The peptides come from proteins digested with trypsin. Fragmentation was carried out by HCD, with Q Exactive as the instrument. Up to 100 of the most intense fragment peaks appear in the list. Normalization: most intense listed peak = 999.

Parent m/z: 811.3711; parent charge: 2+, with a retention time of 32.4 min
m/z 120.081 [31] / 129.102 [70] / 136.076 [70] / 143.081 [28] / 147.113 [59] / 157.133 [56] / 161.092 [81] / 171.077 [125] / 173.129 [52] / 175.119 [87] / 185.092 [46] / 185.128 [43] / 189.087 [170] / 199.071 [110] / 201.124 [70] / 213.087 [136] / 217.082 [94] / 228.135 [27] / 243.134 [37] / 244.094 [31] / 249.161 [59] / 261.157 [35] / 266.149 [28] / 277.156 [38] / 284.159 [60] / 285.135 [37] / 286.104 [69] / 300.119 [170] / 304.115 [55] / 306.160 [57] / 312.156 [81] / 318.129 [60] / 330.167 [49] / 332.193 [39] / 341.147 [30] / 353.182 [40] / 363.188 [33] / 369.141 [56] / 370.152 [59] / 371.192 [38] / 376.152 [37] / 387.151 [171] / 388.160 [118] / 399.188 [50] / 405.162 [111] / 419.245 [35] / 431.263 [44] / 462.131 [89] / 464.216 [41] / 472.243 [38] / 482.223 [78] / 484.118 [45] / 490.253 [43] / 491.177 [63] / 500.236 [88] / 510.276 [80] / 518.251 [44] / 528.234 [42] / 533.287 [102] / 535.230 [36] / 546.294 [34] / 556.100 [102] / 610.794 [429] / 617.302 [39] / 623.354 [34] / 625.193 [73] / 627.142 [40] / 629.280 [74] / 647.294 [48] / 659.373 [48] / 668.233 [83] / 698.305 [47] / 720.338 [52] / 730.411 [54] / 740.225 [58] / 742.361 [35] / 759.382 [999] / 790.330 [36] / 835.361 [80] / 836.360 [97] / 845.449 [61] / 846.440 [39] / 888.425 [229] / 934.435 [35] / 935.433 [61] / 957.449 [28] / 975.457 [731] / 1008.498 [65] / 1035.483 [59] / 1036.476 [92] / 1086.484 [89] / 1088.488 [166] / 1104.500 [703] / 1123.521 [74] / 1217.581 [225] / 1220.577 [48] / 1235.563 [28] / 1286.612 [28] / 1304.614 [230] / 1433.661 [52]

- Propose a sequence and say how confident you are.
  TSESLESEPENLMR
Est. probability: 99%

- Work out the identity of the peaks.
  759.382 y6
975.457 y8
1104.500 y9
1304.614 y11
888.425 y7
1217.581 y10
387.151 b4-H2O
189.087 b2
300.119 b3-H2O
171.077 b2-H2O
405.162 b4
199.071 SE-H2O internal
533.287 y4
217.082 SE internal
1086.484 y9-H2O
500.236 b5-H2O
175.119 y1
161.092 a2
312.156 ESL-H2O internal
629.280 b6-H2O
201.124 SL internal
286.104 SES-H2O internal
318.129 b3
306.160 y2
304.115 SES internal
173.129 SL-CO internal
1433.661 y12
330.167 ESL internal
647.294 b6
518.251 b5
490.253 a5
243.134 LE internal
742.361 y6-NH3
419.245 y3
244.094 EN internal
341.147 PEN internal
957.449 y8-H2O
1286.612 y11-H2O
228.135 NL internal

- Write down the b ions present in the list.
  b2, b3, b4, b5 and b6.

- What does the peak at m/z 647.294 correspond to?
  It is b6 at m/z 647.294: the first 6 residues (TSESLE), charge 1+.

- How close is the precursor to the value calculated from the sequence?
  The calculated m/z comes out at 811.3723, for an error of -1.5 ppm.